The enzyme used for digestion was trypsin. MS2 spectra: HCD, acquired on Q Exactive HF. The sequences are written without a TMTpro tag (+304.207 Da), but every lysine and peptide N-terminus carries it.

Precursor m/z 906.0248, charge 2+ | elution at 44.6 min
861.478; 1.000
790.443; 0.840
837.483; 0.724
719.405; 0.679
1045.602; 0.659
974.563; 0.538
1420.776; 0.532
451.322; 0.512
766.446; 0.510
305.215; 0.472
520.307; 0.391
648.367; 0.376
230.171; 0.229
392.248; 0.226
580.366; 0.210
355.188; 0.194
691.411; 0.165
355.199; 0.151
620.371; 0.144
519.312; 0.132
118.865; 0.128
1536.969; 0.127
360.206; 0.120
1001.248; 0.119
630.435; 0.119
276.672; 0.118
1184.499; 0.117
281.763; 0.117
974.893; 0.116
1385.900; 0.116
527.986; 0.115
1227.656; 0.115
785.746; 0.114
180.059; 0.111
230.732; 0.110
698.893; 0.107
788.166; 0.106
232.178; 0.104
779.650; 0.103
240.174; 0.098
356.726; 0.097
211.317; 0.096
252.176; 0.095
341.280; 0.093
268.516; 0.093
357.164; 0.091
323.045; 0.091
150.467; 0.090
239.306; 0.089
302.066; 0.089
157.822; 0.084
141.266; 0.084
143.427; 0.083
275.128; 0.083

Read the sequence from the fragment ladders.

Charge 2+ and m/z 906.0248 put the neutral mass of the precursor at 1810.035 Da.

y ladder from the C-terminus, baseline water + proton = 19.018:
y1 451.322: +432.304 = K(+304.21)
y2 580.366: +129.044 = E
y3 766.446: +186.080 = W
y4 837.483: +71.037 = A
From the last y ion to the whole peptide (MH+): 973.56 = a stretch that the mass alone does not identify

b ladder as read from the N-terminus, with a proton (1.007) as the base:
b1 392.248: +391.241 = S with the terminal +304.21
b2 520.307: +128.059 = Q
b3 648.367: +128.060 = Q
b4 719.405: +71.038 = A
b5 790.443: +71.038 = A
b6 861.478: +71.035 = A
b7 974.563: +113.085 = L/I
b8 1045.602: +71.039 = A
Difference between MH+ less water and the last b ion: 747.43 = a stretch that the mass alone does not identify

The matching peptide is SQQAAALAWEK; 1810.023 Da is its calculated mass. Caveat: nothing in these steps tells L from I.

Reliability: firm, 99%
What each peak is:
861.478 → b6
790.443 → b5
837.483 → y4
719.405 → b4
1045.602 → b8
974.563 → b7
451.322 → y1
766.446 → y3
305.215 → cleaved tag
520.307 → b2
648.367 → b3
392.248 → b1
580.366 → y2
691.411 → a4
620.371 → a3